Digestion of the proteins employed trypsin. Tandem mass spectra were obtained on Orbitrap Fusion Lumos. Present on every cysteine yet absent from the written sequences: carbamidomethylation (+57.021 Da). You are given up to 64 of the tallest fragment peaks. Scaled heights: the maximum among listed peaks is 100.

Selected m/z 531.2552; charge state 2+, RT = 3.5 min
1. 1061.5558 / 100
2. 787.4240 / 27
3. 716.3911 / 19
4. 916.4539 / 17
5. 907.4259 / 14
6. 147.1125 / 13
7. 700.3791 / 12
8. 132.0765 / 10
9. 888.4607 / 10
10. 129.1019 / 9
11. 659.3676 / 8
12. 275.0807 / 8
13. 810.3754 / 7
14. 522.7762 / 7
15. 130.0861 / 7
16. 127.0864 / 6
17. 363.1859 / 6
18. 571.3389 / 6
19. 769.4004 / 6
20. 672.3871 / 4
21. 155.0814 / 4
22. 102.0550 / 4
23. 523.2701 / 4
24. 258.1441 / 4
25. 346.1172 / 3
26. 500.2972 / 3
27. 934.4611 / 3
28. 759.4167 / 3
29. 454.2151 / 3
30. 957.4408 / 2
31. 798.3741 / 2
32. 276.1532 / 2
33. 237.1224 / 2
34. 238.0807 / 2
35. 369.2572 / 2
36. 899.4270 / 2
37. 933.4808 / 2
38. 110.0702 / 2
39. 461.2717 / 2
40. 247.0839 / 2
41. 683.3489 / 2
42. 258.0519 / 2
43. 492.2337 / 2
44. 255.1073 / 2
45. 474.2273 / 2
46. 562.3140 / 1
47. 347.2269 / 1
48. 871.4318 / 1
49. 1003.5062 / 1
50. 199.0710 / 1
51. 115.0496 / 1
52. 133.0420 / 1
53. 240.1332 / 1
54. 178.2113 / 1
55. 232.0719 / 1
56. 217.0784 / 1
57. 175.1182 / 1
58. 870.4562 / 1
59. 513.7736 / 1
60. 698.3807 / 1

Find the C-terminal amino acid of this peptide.
Lysine, K.

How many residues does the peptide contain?
Residue count: 10.

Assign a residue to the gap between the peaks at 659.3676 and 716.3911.
It works out to 57.0235, which fits glycine (G) (residue mass 57.0215).

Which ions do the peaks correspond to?
y(1) +K at 147.1125 | y(3) +SL at 347.2269 | y(4) +N at 461.2717 | y(5) +T at 562.3140 | y(6) +P at 659.3676 | y(7) +G at 716.3911 | y(8) +A at 787.4240 | y(9)^2+ +C at 474.2273 | b(2) +NC at 275.0807 | b(3) +A at 346.1172 | y(1)-H2O at 129.1019 | y(1)-NH3 at 130.0861 | y(7)-H2O at 698.3807 | b(2)-NH3 at 258.0519 | a(2) at 247.0839 | imm C(cam) at 133.0420

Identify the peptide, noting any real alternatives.
NCAGPTNSLK [0.99]
Probable second peptide in the scan: RLVMAESEK, charge 2, m/z 531.78; its peaks: y(2) at 276.1532 | y(3) at 363.1859 | b(3) at 369.2572 | b(4) at 500.2972 | b(5) at 571.3389 | b(6) at 700.3791 | b(8) at 916.4539